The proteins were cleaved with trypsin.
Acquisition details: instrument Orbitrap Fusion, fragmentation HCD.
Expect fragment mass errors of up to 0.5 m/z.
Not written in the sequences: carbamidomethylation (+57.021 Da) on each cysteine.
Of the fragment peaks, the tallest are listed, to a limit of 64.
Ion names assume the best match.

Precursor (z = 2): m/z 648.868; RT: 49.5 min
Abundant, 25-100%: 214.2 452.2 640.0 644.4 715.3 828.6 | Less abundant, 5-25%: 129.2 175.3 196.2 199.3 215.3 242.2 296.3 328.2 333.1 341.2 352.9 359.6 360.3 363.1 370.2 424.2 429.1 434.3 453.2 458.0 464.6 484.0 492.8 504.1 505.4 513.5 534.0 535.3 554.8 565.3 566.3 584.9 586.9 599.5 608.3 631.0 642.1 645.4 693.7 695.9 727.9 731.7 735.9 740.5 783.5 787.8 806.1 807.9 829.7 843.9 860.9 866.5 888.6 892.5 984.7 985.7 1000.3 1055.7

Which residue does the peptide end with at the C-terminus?
Arginine (R)

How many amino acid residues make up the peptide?
Residue count: 13.

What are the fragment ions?
y1+ 175.3
y6+ 644.4
y7+ 715.3
y8+ 828.6
y10+ 984.7
y10++ 492.8
y11+ 1055.7
y12++ 584.9
b2+ 242.2
b4+ 370.2
b3-NH3+ 296.3
b5-NH3+ 452.2
a2+ 214.2
parent-H2O++ 640.0
b5-NH3+ M+1 453.2
y6+ M+1 645.4
y8+ M+1 829.7
y10+ M+1 985.7

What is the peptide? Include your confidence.
QLAGVLAPGESVR, 0.99

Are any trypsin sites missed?
Count: 0.